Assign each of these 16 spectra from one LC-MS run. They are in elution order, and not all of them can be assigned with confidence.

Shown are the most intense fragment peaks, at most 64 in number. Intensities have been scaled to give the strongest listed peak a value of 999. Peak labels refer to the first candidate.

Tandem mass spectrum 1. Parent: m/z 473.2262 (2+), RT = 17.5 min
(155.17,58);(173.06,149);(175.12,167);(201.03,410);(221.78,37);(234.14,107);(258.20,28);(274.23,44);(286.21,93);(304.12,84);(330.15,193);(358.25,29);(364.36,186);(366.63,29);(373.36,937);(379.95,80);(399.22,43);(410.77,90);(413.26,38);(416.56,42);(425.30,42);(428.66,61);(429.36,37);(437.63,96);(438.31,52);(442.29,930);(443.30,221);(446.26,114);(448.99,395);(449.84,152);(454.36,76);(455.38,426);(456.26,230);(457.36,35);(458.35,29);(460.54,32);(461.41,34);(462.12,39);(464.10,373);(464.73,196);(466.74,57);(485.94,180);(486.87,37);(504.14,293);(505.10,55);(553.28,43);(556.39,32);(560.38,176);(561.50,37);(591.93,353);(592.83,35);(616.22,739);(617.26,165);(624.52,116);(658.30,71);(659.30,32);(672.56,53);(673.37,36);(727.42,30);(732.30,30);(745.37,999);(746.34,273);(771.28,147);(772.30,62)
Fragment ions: 745.37 [y6], 373.36 [y6++], 442.29 [y4], 616.22 [y5], 201.03 [b2], 464.10 [precursor-H2O++], 504.14 [b4], 746.34 [y6 isotope], 443.30 [y4 isotope], 330.15 [b3], 364.36 [y6-H2O++], 175.12 [y1], 617.26 [y5 isotope], 173.06 [a2], 771.28 [b7], 437.63 [y7++], 772.30 [b7 isotope], 505.10 [b4 isotope], 274.23 [y2], 425.30 [y4-NH3], 727.42 [y6-H2O]
Candidates:
1) AEEC[Propionamide]PAVR (90%)
Molecular formula: C38H64N12O14S
Theoretical neutral mass: 944.4386 Da
Residues the ladder does not order: P5-A6

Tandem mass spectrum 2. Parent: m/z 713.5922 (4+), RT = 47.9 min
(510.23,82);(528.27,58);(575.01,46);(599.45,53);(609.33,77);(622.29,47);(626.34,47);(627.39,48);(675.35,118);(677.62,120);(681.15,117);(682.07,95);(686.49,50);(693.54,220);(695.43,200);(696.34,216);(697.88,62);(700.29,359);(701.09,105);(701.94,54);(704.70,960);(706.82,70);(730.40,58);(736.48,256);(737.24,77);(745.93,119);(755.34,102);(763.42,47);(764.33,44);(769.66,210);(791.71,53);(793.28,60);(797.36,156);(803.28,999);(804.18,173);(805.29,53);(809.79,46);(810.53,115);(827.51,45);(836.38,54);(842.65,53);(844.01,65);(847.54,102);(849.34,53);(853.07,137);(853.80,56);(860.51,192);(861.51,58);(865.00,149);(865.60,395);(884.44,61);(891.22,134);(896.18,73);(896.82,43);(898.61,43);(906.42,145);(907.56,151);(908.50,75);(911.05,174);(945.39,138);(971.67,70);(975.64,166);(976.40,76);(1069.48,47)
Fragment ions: 803.28 [y21+++], 693.54 [y18+++], 860.51 [y15++], 911.05 [y16++], 975.64 [y17++], 891.22 [y8], 745.93 [y13++], 675.35 [y6], 681.15 [y12++ or b12++], 510.23 [y9++], 809.79 [y14++]
Candidates:
1) QESVTVEKETTQENVEKSEGNVEEK at M+1 (98%)
Molecular formula: C116H192N32O51
Theoretical neutral mass: 2849.3414 Da
Residues the ladder does not order: Q1-V4, T5-E7, E13-E16, S18-E19, G20-K25

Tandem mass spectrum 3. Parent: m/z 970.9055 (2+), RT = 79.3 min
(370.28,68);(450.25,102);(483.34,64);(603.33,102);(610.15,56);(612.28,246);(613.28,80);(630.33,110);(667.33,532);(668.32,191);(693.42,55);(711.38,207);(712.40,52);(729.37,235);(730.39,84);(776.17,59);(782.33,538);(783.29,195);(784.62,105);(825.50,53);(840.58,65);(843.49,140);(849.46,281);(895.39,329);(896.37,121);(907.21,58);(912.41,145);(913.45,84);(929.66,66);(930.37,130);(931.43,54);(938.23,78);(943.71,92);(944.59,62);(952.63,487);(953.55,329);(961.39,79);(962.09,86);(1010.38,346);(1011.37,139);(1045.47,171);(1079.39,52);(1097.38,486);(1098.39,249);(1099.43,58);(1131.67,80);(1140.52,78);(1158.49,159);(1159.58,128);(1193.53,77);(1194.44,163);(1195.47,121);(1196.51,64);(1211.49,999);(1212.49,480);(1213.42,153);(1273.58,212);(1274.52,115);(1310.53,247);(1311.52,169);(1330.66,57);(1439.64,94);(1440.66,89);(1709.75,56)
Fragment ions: 1211.49 [y11], 782.33 [y7], 667.33 [y6], 1097.38 [y10], 1212.49 [y11 isotope], 1010.38 [y9], 895.39 [y8], 849.46 [y15++], 1098.39 [y10 isotope], 1310.53 [y12], 612.28 [b5-H2O], 729.37 [b6], 1273.58 [b11], 711.38 [b6-H2O], 783.29 [y7 isotope], 668.32 [y6 isotope], 1045.47 [b9], 1311.52 [y12 isotope], 1194.44 [y11-NH3], 1158.49 [b10], 912.41 [b8-H2O], 843.49 [b7], 1011.37 [y9 isotope], 930.37 [b8], 1159.58 [b10 isotope], 1195.47 [y11-NH3 isotope], 896.37 [y8 isotope], 1274.52 [b11 isotope], 630.33 [b5], 450.25 [y4], 1439.64 [y13], 1440.66 [y13 isotope], 730.39 [b6 isotope], 961.39 [precursor-H2O++], 1140.52 [b10-H2O], 1193.53 [y11-H2O], 840.58 [y15-H2O++], 483.34 [b4-H2O], 1330.66 [b12], 610.15 [y5], 931.43 [b8 isotope], 825.50 [b7-H2O], 712.40 [b6-H2O isotope], 1079.39 [y10-H2O]
Candidates:
1) ELEEEVNSDLDGC[Carbamidomethyl]M[Oxidation]AGR at M+1 (99%)
Molecular formula: C75H122N22O34S2
Theoretical neutral mass: 1938.7935 Da
Residues the ladder does not order: E1-L2, M14-R17

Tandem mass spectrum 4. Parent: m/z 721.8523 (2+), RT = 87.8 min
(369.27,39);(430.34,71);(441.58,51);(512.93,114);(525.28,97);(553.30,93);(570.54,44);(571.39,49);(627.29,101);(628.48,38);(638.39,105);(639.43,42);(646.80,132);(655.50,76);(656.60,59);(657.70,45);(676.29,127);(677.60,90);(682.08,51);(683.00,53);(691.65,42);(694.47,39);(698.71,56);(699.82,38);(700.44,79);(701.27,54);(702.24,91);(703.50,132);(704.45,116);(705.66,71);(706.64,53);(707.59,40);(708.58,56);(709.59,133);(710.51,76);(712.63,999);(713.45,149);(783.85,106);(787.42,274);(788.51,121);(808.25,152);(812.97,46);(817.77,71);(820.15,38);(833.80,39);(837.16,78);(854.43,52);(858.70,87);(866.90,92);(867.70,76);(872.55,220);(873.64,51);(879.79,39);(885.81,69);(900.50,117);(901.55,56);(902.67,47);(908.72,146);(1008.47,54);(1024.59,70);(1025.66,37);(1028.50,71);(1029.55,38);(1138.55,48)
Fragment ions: 712.63 [precursor-H2O++], 787.42 [y6], 872.55 [b8-NH3], 788.51 [y6 isotope], 900.50 [y7], 638.39 [b6-NH3], 525.28 [b5-NH3], 553.30 [y4], 700.44 [y5], 655.50 [b6], 1028.50 [y8], 1024.59 [a9], 901.55 [y7 isotope], 873.64 [b8-NH3 isotope], 639.43 [b6-NH3 isotope], 1029.55 [y8 isotope]
Candidates:
1) QGDIQISFYQDK at M+1 (99%)
Molecular formula: C64H96N16O22
Theoretical neutral mass: 1440.6885 Da
Residues the ladder does not order: Q1-I4, Y9-K12

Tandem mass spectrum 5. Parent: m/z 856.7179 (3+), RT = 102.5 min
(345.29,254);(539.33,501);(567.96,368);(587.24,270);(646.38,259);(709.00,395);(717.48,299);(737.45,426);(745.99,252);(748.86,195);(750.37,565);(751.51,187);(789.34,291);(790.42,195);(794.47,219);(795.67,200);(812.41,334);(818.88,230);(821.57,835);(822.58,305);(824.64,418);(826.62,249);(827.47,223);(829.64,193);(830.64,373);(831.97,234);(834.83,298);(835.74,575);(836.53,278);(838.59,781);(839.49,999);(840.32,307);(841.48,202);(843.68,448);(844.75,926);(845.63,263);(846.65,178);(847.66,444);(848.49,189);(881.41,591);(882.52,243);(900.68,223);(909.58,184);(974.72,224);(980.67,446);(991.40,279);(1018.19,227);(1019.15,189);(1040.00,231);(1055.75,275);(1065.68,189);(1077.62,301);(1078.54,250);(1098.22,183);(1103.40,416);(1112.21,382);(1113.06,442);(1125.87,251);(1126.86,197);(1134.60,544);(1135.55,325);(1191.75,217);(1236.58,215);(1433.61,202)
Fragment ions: 881.41 [y7], 750.37 [y6], 1134.60 [y10], 843.68 [b16++], 980.67 [y8], 1112.21 [b20++], 567.96 [y10++], 1135.55 [y10 isotope], 1077.62 [y9], 717.48 [b13++], 834.83 [b16-H2O++], 991.40 [b18++], 1055.75 [b19++], 587.24 [y5], 345.29 [y3], 745.99 [b14++], 1125.87 [y20++], 1078.54 [y9 isotope], 882.52 [y7 isotope], 794.47 [b15++], 1191.75 [y21++], 1433.61 [b13], 751.51 [y6 isotope], 909.58 [b17++]
Candidates:
1) ANMFNMTHEDNGAGPVMYEIPTK at M+1 (95%)
Molecular formula: C110H167N29O36S3
Theoretical neutral mass: 2566.1291 Da
Residues the ladder does not order: A1-N2, F4-A13, P21-K23

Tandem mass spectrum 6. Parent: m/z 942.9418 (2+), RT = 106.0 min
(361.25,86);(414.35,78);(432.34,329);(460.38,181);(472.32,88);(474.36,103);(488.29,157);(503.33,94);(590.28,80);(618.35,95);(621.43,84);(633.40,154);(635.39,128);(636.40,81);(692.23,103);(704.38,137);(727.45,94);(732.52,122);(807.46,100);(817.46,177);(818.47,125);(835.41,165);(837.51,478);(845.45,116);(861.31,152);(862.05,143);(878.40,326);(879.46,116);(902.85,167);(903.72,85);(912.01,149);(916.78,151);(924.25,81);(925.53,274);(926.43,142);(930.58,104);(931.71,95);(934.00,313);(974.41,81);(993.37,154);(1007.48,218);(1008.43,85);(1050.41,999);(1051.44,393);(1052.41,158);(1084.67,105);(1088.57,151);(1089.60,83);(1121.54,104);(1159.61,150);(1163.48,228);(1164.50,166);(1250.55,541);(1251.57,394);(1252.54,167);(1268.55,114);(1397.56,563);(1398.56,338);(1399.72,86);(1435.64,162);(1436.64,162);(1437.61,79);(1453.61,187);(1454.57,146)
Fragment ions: 1050.41 [y10], 1397.56 [y13], 1250.55 [y12], 1251.57 [y12 isotope], 1051.44 [y10 isotope], 1398.56 [y13 isotope], 432.34 [y4], 878.40 [y8], 934.00 [precursor-H2O++], 1163.48 [y11], 1007.48 [b9], 1453.61 [b13], 817.46 [b7-H2O], 835.41 [b7], 1435.64 [b13-H2O], 488.29 [b4], 993.37 [y9], 861.31 [y16++ or y8-NH3], 1454.57 [b13 isotope], 704.38 [y7], 635.39 [b5], 879.46 [y8 isotope], 807.46 [a7], 618.35 [b5-NH3], 503.33 [y5], 1008.43 [b9 isotope], 590.28 [y6], 414.35 [y4-H2O]
Candidates:
1) YPNIFSIGDC[Propionamide]NSAPTSK (75%)

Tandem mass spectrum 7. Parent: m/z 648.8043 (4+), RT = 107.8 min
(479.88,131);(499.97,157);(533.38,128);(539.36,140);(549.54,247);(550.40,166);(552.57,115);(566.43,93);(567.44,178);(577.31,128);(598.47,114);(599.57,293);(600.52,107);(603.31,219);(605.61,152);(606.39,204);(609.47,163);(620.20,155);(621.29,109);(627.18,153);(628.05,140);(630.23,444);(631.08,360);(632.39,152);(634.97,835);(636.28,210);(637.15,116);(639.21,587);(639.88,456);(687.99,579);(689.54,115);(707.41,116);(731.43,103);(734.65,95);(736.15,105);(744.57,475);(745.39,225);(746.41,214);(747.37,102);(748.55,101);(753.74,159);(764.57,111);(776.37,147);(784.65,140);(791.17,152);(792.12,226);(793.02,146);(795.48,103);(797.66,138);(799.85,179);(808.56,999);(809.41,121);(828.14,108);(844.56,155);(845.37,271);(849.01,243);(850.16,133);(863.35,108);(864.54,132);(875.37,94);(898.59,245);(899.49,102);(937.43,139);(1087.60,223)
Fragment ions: 808.56 [y13++], 687.99 [y11++], 744.57 [y12++], 630.23 [y10++], 609.47 [b11++], 776.37 [b7], 797.66 [b14++], 863.35 [b8]
Candidates:
1) SAHDSDYSIQIDNFWTPEGRPR at M+1 (90%)
Molecular formula: C113H163N33O38
Theoretical neutral mass: 2590.1837 Da
Residues the ladder does not order: S1-Y7, N13-F14, W15-R22

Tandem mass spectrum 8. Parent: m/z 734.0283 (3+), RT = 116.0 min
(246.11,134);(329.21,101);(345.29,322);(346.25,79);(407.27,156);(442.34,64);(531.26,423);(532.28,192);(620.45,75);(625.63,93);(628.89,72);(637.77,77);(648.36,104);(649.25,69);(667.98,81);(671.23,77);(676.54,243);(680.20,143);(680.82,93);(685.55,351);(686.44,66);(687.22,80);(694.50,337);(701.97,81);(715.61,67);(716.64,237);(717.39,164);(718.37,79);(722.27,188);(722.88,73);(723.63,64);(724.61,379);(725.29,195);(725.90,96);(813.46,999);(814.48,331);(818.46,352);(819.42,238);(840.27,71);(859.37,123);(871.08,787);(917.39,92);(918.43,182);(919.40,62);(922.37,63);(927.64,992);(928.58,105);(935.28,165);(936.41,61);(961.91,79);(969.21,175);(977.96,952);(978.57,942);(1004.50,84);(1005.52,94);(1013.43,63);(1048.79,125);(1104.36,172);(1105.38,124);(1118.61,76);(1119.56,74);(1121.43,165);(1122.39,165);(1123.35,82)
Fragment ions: 813.46 [y7], 927.64 [y17++], 977.96 [y18++], 871.08 [y16++], 685.55 [b13-H2O++], 694.50 [b13++], 814.48 [y7 isotope], 716.64 [y13++ or y6], 969.21 [y18-H2O++], 407.27 [y7++], 246.11 [b2], 329.21 [b3-H2O], 637.77 [b12++], 628.89 [b12-H2O++], 442.34 [b4-H2O], 1013.43 [y9]
Candidates:
1) NMTLN[Deamidated]GHVGFDSLPDQLVNK (80%)

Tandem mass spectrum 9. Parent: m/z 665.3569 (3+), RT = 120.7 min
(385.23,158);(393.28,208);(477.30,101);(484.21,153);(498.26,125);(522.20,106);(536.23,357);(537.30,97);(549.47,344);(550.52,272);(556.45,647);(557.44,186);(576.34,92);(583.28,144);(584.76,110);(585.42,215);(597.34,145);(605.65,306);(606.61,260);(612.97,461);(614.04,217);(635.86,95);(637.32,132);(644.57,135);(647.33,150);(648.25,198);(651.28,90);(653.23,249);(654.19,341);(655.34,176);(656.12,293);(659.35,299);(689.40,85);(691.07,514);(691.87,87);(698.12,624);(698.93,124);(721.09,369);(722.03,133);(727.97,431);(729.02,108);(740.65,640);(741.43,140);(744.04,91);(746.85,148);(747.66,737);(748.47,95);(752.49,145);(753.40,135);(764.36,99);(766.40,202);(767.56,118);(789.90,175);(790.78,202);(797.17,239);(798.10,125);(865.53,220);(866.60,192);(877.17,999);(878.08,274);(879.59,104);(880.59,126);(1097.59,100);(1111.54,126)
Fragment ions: 877.17 [y15++], 747.66 [y13++], 556.45 [y9++], 698.12 [y12++], 612.97 [y10++], 721.09 [b13-H2O++], 536.23 [y4], 797.17 [y14++], 484.21 [b4-NH3], 752.49 [b7-H2O], 583.28 [b5-NH3], 1111.54 [y9], 764.36 [y6], 537.30 [y4 isotope], 651.28 [y5]
Candidates:
1) QLC[Carbamidomethyl]VVAVLPHILDC[Propionamide]QSK (70%)

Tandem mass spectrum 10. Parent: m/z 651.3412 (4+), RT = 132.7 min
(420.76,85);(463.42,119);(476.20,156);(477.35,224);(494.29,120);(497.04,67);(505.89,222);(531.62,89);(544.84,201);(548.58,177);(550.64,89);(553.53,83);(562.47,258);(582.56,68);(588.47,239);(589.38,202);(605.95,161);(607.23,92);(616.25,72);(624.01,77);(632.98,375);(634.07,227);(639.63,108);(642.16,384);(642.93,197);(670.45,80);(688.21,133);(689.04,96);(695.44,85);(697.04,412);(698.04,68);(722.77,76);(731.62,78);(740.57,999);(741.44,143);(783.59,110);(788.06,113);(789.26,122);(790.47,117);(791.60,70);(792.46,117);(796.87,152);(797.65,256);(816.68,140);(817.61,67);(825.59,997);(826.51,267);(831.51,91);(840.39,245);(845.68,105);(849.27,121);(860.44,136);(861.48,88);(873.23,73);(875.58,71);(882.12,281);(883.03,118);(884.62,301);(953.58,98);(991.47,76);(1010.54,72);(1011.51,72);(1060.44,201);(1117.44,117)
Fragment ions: 740.57 [y13++], 825.59 [y15++], 697.04 [y12++], 632.98 [y11++], 882.12 [y16++], 562.47 [b10++], 840.39 [b7], 477.35 [b8++], 505.89 [b9++], 605.95 [b11++], 860.44 [y7-H2O], 953.58 [b8], 861.48 [y7-H2O isotope], 420.76 [b7++], 624.01 [y11-H2O++], 1010.54 [b9]
Candidates:
1) LNYHQALLGLSQN[Deamidated]GVDILDFKDK (75%)
2) LNYHQALLGLSQ[Deamidated]NGVDILDFKDK (5%)
These differ only in where the modification sits.

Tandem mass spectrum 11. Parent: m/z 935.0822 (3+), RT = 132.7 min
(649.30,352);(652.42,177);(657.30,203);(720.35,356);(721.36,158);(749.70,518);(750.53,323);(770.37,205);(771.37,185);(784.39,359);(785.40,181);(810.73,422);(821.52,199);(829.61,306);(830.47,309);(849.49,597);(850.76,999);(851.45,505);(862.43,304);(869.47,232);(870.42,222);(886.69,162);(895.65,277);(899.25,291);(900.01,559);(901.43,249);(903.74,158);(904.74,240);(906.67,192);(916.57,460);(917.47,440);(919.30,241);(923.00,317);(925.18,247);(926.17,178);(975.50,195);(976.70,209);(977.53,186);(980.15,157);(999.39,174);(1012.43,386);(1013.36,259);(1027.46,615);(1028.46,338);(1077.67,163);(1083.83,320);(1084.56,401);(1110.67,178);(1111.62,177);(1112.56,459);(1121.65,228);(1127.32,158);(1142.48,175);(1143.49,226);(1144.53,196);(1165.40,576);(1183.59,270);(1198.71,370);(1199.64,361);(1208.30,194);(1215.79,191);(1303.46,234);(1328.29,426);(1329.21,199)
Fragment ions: 1027.46 [b9], 849.49 [y7], 1328.29 [b22++], 1012.43 [y8], 1198.71 [b20++], 720.35 [y6], 649.30 [y5], 1028.46 [b9 isotope], 830.47 [y13++], 895.65 [b15++], 1013.36 [y8 isotope], 1303.46 [y10], 1143.49 [y9], 1144.53 [y9 isotope], 652.42 [y10++], 1142.48 [b10], 721.36 [y6 isotope]
Candidates:
1) VPTIDEC[Carbamidomethyl]LVDDQLC[Carbamidomethyl]MYEANEQMK at M+2 (90%)
Molecular formula: C116H185N29O43S4
Theoretical neutral mass: 2800.2064 Da
Residues the ladder does not order: V1-V9, D11-L13, N19-E20, Q21-M22

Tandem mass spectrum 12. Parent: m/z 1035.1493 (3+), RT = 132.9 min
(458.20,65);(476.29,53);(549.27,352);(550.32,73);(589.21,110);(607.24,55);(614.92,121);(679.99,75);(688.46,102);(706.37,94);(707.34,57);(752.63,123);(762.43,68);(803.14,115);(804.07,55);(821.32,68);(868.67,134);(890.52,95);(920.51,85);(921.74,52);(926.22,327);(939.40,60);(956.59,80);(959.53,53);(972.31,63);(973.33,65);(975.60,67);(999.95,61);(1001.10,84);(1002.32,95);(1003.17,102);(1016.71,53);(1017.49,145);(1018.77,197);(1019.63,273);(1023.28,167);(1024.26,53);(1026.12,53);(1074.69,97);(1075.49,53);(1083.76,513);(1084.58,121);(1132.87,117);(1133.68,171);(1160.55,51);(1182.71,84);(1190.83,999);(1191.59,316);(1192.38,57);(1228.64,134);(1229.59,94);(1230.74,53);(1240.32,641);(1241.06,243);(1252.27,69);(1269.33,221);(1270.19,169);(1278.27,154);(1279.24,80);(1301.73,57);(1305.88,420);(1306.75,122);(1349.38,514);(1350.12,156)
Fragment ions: 1190.83 [y20++], 1240.32 [y21++], 1349.38 [y23++], 1083.76 [y18++], 1305.88 [y22++], 549.27 [y4], 926.22 [y15++], 1269.33 [b23-H2O++], 1278.27 [b23++], 868.67 [y14++], 1228.64 [y10 or b22++], 752.63 [y12++], 614.92 [y10++], 803.14 [y13++], 688.46 [y11++], 1074.69 [y18-H2O++], 890.52 [y7], 706.37 [b7-H2O], 920.51 [b9-H2O], 550.32 [y4 isotope], 762.43 [y6], 975.60 [y16++], 973.33 [y25+++], 707.34 [b7-H2O isotope], 607.24 [b6-H2O], 476.29 [b5-H2O]
Candidates:
1) EGGYSMVDVESVDMTKFPQLQNVPYNR (99%)
Molecular formula: C135H207N35O45S2
Theoretical neutral mass: 3102.4427 Da
Residues the ladder does not order: E1-G2, G3-Y4, D8-V9, E10-S11, P18-L20, N22-V23, P24-R27

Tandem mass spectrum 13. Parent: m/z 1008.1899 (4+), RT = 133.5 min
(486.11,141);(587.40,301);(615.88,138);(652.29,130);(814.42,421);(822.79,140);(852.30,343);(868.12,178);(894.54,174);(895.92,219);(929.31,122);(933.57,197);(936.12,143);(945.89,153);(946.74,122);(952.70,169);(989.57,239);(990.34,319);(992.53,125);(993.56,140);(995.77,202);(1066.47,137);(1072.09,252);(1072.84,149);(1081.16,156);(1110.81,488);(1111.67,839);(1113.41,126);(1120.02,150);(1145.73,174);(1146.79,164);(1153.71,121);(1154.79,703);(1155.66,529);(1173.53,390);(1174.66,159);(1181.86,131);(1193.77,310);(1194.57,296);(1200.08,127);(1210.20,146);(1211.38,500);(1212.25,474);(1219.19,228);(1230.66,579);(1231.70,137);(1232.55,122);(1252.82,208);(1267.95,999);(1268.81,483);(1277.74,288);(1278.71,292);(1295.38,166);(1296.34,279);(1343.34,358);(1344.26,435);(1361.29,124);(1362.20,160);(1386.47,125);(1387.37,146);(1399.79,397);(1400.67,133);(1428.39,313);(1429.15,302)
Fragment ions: 1230.66 [y10], 814.42 [y6], 1399.79 [b23++], 1173.53 [y9], 1343.34 [b22++], 1428.39 [b24++], 1193.77 [b19++], 587.40 [y9++], 1277.74 [b21++], 1252.82 [y21++], 1174.66 [y9 isotope], 1081.16 [b17++], 615.88 [y10++], 1066.47 [b9-NH3], 1231.70 [y10 isotope], 652.29 [b5-H2O], 929.31 [b7]
Candidates:
1) EYM[Oxidation]ETQMGPDYYYGRPYPQPAMIGPYVYDMETR at M+2 (60%)
2) EYMETQM[Oxidation]GPDYYYGRPYPQPAMIGPYVYDMETR at M+2 (30%)
These differ only in where the modification sits.

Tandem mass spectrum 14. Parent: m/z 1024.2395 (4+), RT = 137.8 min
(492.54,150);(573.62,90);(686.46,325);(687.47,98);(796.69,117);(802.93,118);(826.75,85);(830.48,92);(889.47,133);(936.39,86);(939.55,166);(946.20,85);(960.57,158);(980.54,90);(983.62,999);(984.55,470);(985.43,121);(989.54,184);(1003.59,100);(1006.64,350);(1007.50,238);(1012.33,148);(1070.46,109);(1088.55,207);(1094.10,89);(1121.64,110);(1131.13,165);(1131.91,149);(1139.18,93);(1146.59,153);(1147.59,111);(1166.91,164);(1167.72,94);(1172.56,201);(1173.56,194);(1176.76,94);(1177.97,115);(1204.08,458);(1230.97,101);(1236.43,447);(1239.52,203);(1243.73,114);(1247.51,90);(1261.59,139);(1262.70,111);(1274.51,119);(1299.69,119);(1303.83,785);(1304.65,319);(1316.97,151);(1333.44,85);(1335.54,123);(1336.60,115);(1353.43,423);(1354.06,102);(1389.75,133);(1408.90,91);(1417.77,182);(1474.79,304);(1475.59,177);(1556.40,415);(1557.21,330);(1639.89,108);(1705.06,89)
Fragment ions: 983.62 [y9], 1303.83 [b24++], 984.55 [y9 isotope], 1353.43 [b25++], 1556.40 [b28++], 1006.64 [b19++], 686.46 [y6], 1474.79 [b27++], 1088.55 [b20++], 1239.52 [b23++], 1166.91 [y31+++], 1146.59 [y10], 492.54 [y9++], 1261.59 [y11], 1389.75 [y12], 1243.73 [y11-H2O], 1262.70 [y11 isotope], 1147.59 [y10 isotope], 687.47 [y6 isotope], 1139.18 [b21++], 1247.51 [y33+++], 980.54 [b10], 1705.06 [b31++]
Candidates:
1) LAGILEPNDGTC[Carbamidomethyl]HLN[Deamidated]GEGYYTEAEVQDYPSIGQIIQK (55%)
2) LAGILEPN[Deamidated]DGTC[Carbamidomethyl]HLNGEGYYTEAEVQDYPSIGQIIQK (10%)
These differ only in where the modification sits.

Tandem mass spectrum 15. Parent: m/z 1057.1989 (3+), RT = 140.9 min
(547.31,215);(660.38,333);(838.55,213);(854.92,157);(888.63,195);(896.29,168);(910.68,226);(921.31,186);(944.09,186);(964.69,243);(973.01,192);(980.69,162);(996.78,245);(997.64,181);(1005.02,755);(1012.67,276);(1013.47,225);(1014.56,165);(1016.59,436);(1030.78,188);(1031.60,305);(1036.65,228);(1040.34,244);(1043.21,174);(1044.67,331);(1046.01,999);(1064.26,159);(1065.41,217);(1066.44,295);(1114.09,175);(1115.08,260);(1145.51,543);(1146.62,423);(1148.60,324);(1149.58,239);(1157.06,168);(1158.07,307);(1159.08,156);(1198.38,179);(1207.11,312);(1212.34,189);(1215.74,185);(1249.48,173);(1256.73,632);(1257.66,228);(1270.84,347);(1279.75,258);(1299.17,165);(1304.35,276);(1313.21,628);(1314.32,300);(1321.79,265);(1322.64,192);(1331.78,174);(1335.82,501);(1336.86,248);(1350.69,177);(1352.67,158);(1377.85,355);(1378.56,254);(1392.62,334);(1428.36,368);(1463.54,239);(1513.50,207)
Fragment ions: 1463.54 [y13], 1065.41 [y19++], 547.31 [y4-H2O], 838.55 [y6 or b7-NH3], 1350.69 [y12], 1114.09 [y20++], 1249.48 [y11], 1064.26 [y8]
Candidates:
1) C[Carbamidomethyl]LLILQNSPSIHTLDLTGGAPELC[Carbamidomethyl]DQFR at M+1 (25%)
2) C[Carbamidomethyl]LLILQN[Deamidated]SPSIHTLDLTGGAPELC[Carbamidomethyl]DQFR (10%)
3) C[Carbamidomethyl]LLILQ[Deamidated]NSPSIHTLDLTGGAPELC[Carbamidomethyl]DQFR (5%)

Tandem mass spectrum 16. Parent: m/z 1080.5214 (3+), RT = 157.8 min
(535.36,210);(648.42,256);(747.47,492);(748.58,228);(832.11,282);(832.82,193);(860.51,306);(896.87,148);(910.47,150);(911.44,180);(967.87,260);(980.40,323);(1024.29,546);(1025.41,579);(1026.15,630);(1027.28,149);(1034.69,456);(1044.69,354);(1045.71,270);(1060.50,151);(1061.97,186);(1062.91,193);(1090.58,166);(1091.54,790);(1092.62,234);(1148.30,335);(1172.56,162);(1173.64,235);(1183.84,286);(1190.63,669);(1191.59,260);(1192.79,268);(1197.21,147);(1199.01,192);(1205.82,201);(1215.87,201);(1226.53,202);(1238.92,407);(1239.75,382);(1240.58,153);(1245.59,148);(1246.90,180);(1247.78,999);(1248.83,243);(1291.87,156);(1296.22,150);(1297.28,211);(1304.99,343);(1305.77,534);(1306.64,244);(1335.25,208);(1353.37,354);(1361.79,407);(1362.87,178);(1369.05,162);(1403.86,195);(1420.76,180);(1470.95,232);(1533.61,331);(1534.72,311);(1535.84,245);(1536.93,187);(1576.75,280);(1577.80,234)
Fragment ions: 1247.78 [y22++], 1091.54 [y10], 1190.63 [y11], 1025.41 [b18++], 1024.29 [y27+++], 1305.77 [y12], 747.47 [y7], 1034.69 [y9 or y18++], 1361.79 [y24++], 1044.69 [b10], 1353.37 [b24++], 1304.99 [y23++], 1148.30 [y20++], 1533.61 [b28++], 980.40 [y26+++], 860.51 [y8], 1183.84 [y21++], 1576.75 [b14], 1045.71 [b10 isotope], 1191.59 [y11 isotope], 967.87 [b17++], 648.42 [y6], 1306.64 [y12 isotope], 1173.64 [y11-NH3], 1092.62 [y10 isotope], 1577.80 [b14 isotope], 748.58 [y7 isotope], 535.36 [y5], 1403.86 [b25++], 1420.76 [y13], 1172.56 [b11], 910.47 [b16++]
Candidates:
1) GLMSELDQAVQKFEKDDDVGC[Propionamide]IVLTGSDR (70%)

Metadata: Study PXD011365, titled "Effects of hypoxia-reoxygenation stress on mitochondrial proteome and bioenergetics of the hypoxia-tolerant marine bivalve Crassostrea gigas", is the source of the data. The sample was sourced from Magallana gigas. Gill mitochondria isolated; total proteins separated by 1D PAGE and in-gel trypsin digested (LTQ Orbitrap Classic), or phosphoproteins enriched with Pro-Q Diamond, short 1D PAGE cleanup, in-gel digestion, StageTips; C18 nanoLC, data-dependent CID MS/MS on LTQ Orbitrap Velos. Recorded for this sample: material: gill mitochondria; extract: phosphoprotein-enriched mitochondrial proteins. Digestion: trypsin. The fragmentation method was CID. Expect fragment mass errors of up to 0.5 m/z.